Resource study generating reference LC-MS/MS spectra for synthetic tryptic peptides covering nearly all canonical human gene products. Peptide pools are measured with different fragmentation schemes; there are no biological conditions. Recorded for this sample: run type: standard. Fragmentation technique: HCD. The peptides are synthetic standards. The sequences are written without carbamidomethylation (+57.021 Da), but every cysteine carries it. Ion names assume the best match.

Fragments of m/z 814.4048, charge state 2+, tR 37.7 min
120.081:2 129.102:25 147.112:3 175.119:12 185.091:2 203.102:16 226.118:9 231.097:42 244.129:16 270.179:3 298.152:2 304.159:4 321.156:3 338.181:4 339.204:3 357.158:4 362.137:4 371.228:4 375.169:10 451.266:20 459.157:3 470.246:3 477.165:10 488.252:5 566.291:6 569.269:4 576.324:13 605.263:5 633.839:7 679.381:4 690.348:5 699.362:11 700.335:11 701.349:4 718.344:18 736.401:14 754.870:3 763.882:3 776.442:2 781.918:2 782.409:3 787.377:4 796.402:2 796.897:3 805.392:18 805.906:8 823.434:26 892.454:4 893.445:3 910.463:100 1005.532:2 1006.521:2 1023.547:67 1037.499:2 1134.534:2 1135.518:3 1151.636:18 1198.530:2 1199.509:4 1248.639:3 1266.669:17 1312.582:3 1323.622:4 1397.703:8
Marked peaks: y1+ 175.12, a2+ 203.10, b2+ 231.10, DK internal 244.13, y2-NH3+ 321.16, y2+ 338.18, b3+ 362.14, MDK internal 375.17, y3+ 451.27, b4-H2O+ 459.16, b4+ 477.17, MDKL internal 488.25, y4+ 566.29, y10++ 576.32, b5+ 605.26, y11++ 633.84, y5+ 679.38, y12-H2O++ 690.35, y12++ 699.36, b6-H2O+ 700.34, b6+ 718.34, y6+ 736.40, y13-H2O++ 754.87, y13++ 763.88, b7-H2O+ 787.38, precursor-H2O++ 805.39, y7+ 823.43, y8-H2O+ 892.45, y8-NH3+ 893.45, y8+ 910.46, y9-H2O+ 1005.53, y9-NH3+ 1006.52, y9+ 1023.55, y10+ 1151.64, y11+ 1266.67, y12+ 1397.70
Possible identities: {"TEMDKLSSGLDIYR": "confident, 99%"}
Modified residues: none
Calculated mass: 1626.7923 Da
Mass error: +1.7 ppm
Share of listed intensity explained: 82%
Cleavages seen: 13 of 13
Neutral mass: 1626.795 Da